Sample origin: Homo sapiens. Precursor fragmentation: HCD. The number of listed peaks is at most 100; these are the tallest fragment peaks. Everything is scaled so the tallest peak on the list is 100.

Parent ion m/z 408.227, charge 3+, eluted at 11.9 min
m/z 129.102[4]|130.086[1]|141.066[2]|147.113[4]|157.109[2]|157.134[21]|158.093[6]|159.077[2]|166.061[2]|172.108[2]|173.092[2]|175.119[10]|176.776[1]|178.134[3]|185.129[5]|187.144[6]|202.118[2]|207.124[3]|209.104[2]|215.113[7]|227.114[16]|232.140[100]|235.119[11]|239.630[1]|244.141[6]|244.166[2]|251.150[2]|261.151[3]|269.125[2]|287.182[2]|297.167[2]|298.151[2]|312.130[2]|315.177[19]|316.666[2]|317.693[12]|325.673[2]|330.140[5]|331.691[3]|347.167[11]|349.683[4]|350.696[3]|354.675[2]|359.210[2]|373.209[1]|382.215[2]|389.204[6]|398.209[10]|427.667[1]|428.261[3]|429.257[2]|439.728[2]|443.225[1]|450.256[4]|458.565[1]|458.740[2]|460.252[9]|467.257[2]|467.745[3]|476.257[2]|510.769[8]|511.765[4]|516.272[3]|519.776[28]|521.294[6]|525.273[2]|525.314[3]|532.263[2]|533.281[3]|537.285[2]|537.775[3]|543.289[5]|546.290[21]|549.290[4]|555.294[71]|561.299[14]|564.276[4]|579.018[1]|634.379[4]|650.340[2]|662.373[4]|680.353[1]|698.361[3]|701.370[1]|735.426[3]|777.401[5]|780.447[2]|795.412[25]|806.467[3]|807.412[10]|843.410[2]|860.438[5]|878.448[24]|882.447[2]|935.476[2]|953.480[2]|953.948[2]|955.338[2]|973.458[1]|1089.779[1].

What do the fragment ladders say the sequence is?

Precursor (3+) at m/z 408.227: neutral mass 1221.659 Da.

y ladder, starting at 19.018 for water plus a proton, read from the C-terminus:
y1 175.119: +156.101 = R
y2 232.140: +57.021 = G
y3 347.167: +115.027 = D
y4 460.252: +113.085 = L/I
y5 561.299: +101.047 = T
y6 698.361: +137.062 = H
y7 795.412: +97.051 = P
The whole peptide (MH+) lies 427.25 above the last y ion, matching residues not identified by this step

We read the b series from the N-terminus, starting from a proton (1.007):
b2 185.129: +184.122 = a gap that may be A + L/I (this step gives no order)
b4 428.261: +243.132 = a gap that may be D + K, or R + S (this step gives no order)
b5 525.314: +97.053 = P
b6 662.373: +137.059 = H

These singly charged ions give only part of the sequence: <gap 184.122><gap 243.132>PHTLDGR. L = Leu or Ile.

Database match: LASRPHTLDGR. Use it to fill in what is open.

Gap 184.122 -> LA (184.121)
Gap 243.132 -> SR (243.133)
Peptide mass: 1221.658 Da (calculated).

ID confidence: very strong
Assigned peaks: 141.07 = internal-AS-18, 157.11 = y1-18, 157.13 = a2, 158.09 = y1-17, 159.08 = internal-AS, 175.12 = y1, 185.13 = b2, 207.12 = internal-PH-28, 215.11 = y2-17, 232.14 = y2, 235.12 = internal-PH, 244.14 = internal-SR, 244.17 = a3, 297.17 = internal-ASR-18, 315.18 = internal-ASR, 330.14 = y3-17, 331.69 = b6(2+), 347.17 = y3, 349.68 = y6(2+), 373.21 = b7-18(2+), 382.22 = b7(2+), 389.20 = y7-18(2+), 398.21 = y7(2+), 428.26 = b4, 443.23 = y4-17, 460.25 = y4, 467.26 = y8-18(2+), 467.75 = y8-17(2+), 476.26 = y8(2+), 510.77 = y9-18(2+), 516.27 = b10-17(2+), 519.78 = y9(2+), 525.31 = b5, 543.29 = y5-18, 546.29 = y10-18(2+), 555.29 = y10(2+), 561.30 = y5, 564.28 = internal-PHTLD, 634.38 = a6, 662.37 = b6, 680.35 = y6-18, 698.36 = y6, 777.40 = y7-18, 795.41 = y7